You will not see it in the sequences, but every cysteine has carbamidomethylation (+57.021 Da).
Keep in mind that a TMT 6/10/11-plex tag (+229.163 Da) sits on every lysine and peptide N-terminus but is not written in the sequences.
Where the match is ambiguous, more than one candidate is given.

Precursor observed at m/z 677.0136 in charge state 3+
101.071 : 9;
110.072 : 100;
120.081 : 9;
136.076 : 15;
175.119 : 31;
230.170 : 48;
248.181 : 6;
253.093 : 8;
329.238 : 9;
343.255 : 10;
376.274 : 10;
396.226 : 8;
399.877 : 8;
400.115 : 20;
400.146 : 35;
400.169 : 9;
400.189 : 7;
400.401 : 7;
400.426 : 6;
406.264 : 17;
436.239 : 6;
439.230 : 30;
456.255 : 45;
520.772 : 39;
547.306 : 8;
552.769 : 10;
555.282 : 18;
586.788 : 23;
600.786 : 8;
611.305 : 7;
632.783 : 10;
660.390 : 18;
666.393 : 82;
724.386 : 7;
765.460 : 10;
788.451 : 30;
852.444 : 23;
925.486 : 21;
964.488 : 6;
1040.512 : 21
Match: M[Oxidation]FSLQHDCVPLPPSR
Certainty: 99%
Mods: oxidation on M1 | Theoretical neutral mass: 2028.0124 Da | Mass error: +3.2 ppm | Intensity explained: 66% | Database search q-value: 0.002 | Precursor neutral mass: 2028.019 Da | Residues whose order the peaks leave open: M1-S3, P10-L11, P12-S14
Peaks accounted for: 101.071 (Q immonium), 110.072 (H immonium), 120.081 (F immonium), 175.119 (y1), 230.170 (intact tag), 253.093 (internal HD), 439.230 (y4-NH3), 456.255 (y4), 547.306 (b3-CH4SO), 552.769 (b7++), 611.305 (b3), 632.783 (b8++), 660.390 (b4-CH4SO), 666.393 (y6), 724.386 (b4), 765.460 (y7), 788.451 (b5-CH4SO), 852.444 (b5), 925.486 (y8), 1040.512 (y9)

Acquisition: Origin (species): Rattus norvegicus. Heated tissue or blood lysates processed with modified SP3, trypsin digestion, TMT10 labelling; shotgun LC-MS/MS on Q Exactive and Orbitrap Fusion Lumos. Peptides were produced with trypsin as the protease. Fragmentation = HCD.